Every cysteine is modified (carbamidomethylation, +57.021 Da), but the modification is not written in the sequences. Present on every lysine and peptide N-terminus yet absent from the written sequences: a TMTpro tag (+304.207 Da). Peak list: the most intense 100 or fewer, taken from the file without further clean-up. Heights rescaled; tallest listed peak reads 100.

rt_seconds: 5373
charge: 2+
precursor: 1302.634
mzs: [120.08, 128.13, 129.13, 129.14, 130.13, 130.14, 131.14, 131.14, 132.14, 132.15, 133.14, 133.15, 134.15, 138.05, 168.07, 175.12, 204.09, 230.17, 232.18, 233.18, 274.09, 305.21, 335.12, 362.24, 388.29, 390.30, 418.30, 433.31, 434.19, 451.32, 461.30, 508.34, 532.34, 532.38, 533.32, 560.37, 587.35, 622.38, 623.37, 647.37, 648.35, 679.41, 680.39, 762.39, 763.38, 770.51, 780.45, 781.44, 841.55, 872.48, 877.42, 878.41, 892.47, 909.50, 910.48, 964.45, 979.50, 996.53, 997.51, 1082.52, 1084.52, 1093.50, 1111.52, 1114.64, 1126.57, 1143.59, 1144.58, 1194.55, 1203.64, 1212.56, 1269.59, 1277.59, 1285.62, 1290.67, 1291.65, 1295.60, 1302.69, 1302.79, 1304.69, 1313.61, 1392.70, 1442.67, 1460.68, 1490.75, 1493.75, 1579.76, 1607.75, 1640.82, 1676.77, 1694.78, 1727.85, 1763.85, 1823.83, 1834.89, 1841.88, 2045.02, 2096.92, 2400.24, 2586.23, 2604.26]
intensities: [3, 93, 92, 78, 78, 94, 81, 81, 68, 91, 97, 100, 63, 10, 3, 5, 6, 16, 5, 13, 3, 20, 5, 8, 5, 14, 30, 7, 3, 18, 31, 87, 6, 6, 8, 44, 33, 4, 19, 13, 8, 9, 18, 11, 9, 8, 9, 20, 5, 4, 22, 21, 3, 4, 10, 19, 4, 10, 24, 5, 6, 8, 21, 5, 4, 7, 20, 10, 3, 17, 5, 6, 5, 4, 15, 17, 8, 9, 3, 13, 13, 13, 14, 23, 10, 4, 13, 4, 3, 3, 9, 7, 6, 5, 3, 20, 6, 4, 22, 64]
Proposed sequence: INDDDSFTTFFSETGN[+0.9840]GK
ID confidence: very high, 98%
Modified residues: deamidation on N16
Monoisotopic mass: 2603.2524 Da
Bond coverage: 17 of 17
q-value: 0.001
Measured neutral mass: 2603.253 Da
Stretches of unproven order: none
Labelled peaks:
120.08,F immonium
128.13,tag reporter
129.13,tag reporter
129.14,tag reporter
130.13,tag reporter
130.14,tag reporter
131.14,tag reporter
131.14,tag reporter
132.14,tag reporter
132.15,tag reporter
133.14,tag reporter
133.15,tag reporter
134.15,tag reporter
305.21,intact tag
390.30,a1+
418.30,b1+
433.31,y1-H2O+
451.32,y1+
508.34,y2+
532.34,b2+
623.37,y3+
647.37,b3+
680.39,y4+
762.39,b4+
781.44,y5+
877.42,b5+
892.47,y6-H2O+
910.48,y6+
964.45,b6+
979.50,y7-H2O+
997.51,y7+
1093.50,b7-H2O+
1111.52,b7+
1126.57,y8-H2O+
1144.58,y8+
1194.55,b8-H2O+
1212.56,b8+
1285.62,a9+
1291.65,y9+
1295.60,b9-H2O+
1313.61,b9+
1392.70,y10+
1442.67,b10-H2O+
1460.68,b10+
1493.75,y11+
1579.76,a11+
1607.75,b11+
1640.82,y12+
1676.77,b12-H2O+
1694.78,b12+
1727.85,y13+
1823.83,b13+
2096.92,b16+
2604.26,prec+

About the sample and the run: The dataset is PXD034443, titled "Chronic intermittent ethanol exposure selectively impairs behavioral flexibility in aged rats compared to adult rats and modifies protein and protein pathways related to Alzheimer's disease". The sample under study is from Rattus norvegicus. The digest was prepared with trypsin. Instrument = Q Exactive HF.